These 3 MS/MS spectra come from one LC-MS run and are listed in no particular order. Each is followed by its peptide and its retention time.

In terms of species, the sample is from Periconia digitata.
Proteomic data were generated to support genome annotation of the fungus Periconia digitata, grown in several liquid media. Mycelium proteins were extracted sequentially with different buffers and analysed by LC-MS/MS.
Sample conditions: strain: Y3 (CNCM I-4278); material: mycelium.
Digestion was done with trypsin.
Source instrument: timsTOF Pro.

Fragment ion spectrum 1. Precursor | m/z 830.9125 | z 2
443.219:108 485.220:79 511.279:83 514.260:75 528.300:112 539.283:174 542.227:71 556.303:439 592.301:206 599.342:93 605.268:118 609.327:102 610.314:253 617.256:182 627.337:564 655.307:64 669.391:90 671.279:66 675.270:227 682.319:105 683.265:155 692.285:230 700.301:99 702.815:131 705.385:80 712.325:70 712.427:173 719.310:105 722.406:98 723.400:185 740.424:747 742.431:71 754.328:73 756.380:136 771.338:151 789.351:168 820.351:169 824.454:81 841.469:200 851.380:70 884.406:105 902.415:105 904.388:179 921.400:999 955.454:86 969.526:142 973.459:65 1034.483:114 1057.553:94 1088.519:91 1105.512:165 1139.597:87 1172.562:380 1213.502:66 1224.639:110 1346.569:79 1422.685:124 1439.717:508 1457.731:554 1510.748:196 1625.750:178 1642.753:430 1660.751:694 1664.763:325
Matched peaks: 605.268 -> y5 | 692.285 -> y6 +S | 820.351 -> y7 +Q | 921.400 -> y8 +T | 1034.483 -> y9 +I | 1105.512 -> y10 +A | 443.219 -> b5 | 556.303 -> b6 +I | 627.337 -> b7 +A | 740.424 -> b8 +I | 841.469 -> b9 +T | 969.526 -> b10 +Q | 1457.731 -> b14 | 675.270 -> y6-NH3 | 904.388 -> y8-NH3 | 539.283 -> b6-NH3 | 609.327 -> b7-H2O | 610.314 -> b7-NH3 | 722.406 -> b8-H2O | 723.400 -> b8-NH3 | 824.454 -> b9-NH3 | 1224.639 -> b12-H2O | 1439.717 -> b14-H2O | 1510.748 -> b15-H2O | 599.342 -> a7 | 712.427 -> a8
Suggested sequence: ALSNGIAITQSWNTAN
Assignment confidence: very high, 99%
Not ruled out: n/a
Eluted at 33.4 min

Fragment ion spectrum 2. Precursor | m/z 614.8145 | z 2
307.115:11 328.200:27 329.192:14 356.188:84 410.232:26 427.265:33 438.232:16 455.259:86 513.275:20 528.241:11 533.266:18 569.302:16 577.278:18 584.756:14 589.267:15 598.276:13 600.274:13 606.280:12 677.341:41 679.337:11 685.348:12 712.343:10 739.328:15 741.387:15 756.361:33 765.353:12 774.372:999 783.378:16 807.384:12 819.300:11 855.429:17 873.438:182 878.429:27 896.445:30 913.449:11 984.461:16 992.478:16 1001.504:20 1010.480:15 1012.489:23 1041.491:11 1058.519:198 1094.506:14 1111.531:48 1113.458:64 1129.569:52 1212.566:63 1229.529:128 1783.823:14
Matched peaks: 774.372 -> y7 | 873.438 -> y8 +V | 1001.504 -> y9 +Q | 1058.519 -> y10 +G | 1129.569 -> y11 +A | 356.188 -> b4 | 455.259 -> b5 +V | 896.445 -> b9 | 756.361 -> y7-H2O | 855.429 -> y8-H2O | 984.461 -> y9-NH3 | 1041.491 -> y10-NH3 | 1111.531 -> y11-H2O | 438.232 -> b5-NH3 | 878.429 -> b9-H2O | 427.265 -> a5
Suggested sequence: VAGQVPTGWDAK
Assignment confidence: very high, 99%
Not ruled out: n/a
Eluted at 19.1 min

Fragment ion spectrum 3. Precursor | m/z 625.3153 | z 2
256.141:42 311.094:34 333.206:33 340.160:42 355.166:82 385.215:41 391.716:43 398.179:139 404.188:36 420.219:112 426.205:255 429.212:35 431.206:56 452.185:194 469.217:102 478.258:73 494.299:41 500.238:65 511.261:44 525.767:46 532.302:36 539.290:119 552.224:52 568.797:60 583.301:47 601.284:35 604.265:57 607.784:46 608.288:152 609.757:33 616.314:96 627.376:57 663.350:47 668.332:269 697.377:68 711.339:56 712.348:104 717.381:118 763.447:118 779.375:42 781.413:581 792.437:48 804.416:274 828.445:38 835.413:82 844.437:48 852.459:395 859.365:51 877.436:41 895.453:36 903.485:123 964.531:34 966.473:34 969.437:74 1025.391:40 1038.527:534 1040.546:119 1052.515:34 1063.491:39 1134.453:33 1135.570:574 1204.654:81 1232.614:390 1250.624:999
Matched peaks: 355.166 -> y3 +QAH | 426.205 -> y4 +A | 539.290 -> y5 +L | 668.332 -> y6 +E | 781.413 -> y7 +L | 852.459 -> y8 +A | 1038.527 -> y9 +W | 1135.570 -> y10 +P | 398.179 -> b3 +NPW | 469.217 -> b4 +A | 711.339 -> b6 +LE | 895.453 -> b8 +LA | 835.413 -> y8-NH3 | 511.261 -> y9-NH3²⁺ | 452.185 -> b4-NH3 | 877.436 -> b8-H2O | 616.314 -> p-H2O²⁺
Suggested sequence: NPWALELAQAH
Assignment confidence: very high, 99%
Not ruled out: n/a
Eluted at 31.9 min